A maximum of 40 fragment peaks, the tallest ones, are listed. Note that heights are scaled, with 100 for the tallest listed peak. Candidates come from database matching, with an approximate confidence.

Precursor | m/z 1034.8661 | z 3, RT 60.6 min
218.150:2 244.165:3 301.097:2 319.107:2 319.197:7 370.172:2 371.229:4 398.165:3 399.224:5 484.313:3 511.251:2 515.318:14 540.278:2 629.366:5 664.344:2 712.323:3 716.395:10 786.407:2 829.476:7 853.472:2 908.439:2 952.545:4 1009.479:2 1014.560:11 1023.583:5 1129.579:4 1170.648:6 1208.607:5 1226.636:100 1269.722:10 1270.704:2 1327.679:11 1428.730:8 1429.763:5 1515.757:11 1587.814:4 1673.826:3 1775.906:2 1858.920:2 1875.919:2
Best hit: IKELPNGTVAFVC(cam)SASTTPDGQLSNPVTAK
Assignment confidence: 99%
Chemical formula: C134H220N36O46S | Matched intensity: 93% | Bonds covered: 20 of 29 | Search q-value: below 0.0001 | Protein match: Dipeptidyl-peptidase V (SMACR_04565, A0A8S9A5Q7) | Protein's organism: Sordaria macrospora | Observed mass: 3101.576 Da
Peak annotations: [(218.150, "y2"), (301.097, "int C(cam)SA-H2O"), (319.107, "int C(cam)SA"), (319.197, "y3"), (370.172, "int PNGT"), (371.229, "b3"), (398.165, "int PDGQ"), (484.313, "b4"), (511.251, "int PDGQL"), (515.318, "y5"), (540.278, "int PNGTVA"), (629.366, "y6"), (664.344, "y13^2+"), (716.395, "y7"), (829.476, "y8"), (853.472, "b8"), (908.439, "y18-H2O^2+"), (952.545, "b9"), (1014.560, "y10"), (1023.583, "b10"), (1129.579, "y11"), (1170.648, "b11"), (1208.607, "y12-H2O"), (1226.636, "y12"), (1269.722, "b12"), (1327.679, "y13"), (1428.730, "y14"), (1429.763, "b13"), (1515.757, "y15"), (1587.814, "b15"), (1673.826, "y17"), (1775.906, "b17"), (1858.920, "b18-H2O")]

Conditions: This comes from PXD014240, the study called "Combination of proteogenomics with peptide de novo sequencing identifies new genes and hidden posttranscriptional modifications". The specimen is from Sordaria macrospora. Sample details: strain: R19027 (wild type); genotype: wild type; genome: PRJNA391581; material: mycelium; time: 7 days; medium: BMM liquid medium; method: trypsin digestion, pH 8. Proteins were digested with trypsin.